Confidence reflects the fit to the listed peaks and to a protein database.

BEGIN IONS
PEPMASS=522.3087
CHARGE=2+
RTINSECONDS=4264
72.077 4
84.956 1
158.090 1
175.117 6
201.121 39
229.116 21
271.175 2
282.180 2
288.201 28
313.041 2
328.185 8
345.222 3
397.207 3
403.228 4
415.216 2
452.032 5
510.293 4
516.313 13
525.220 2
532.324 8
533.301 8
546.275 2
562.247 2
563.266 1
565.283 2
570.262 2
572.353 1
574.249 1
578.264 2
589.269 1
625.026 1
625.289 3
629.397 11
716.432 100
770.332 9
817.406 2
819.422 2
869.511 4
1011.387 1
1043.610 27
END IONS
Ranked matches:
* DLVSILDIR [99%]
Theoretical neutral mass: 1042.6023 Da; Precursor mass error: +0.6 ppm; Bond coverage: 7 of 8; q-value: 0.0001; Protein: Ornithine carbamoyltransferase (CPM_1356, A0A1N5VER8); Location: 5-13; Stretches of unproven order: D1-L2
Fragment annotation:
| m/z | ion |
|---|---|
| 716.43 | y6 |
| 201.12 | a2 |
| 288.20 | y2 |
| 1043.61 | parent |
| 229.12 | b2 |
| 516.31 | y4 |
| 629.40 | y5 |
| 328.19 | b3 |
| 175.12 | y1 |
| 403.23 | y3 |
| 510.29 | b5-18 |
| 869.51 | b8 |
| 397.21 | b4-18 |
| 271.18 | y2-17 |
| 415.22 | b4 |
| 158.09 | y1-17 |

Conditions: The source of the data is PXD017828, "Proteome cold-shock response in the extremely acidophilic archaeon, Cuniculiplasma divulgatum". The sample derives from Cuniculiplasma divulgatum. The study asks how the acidophilic archaeon Cuniculiplasma divulgatum responds to a short cold shock. Triplicate exponential cultures grown at 37 °C were split; one half was placed at 0 °C for 3 h while the other half stayed at 37 °C, and intracellular proteomes were compared by label-free quantification. The sample: strain: S5 (JCM 30642T); material: cells; medium: modified DSMZ medium 88. Proteins were subjected to digestion with trypsin.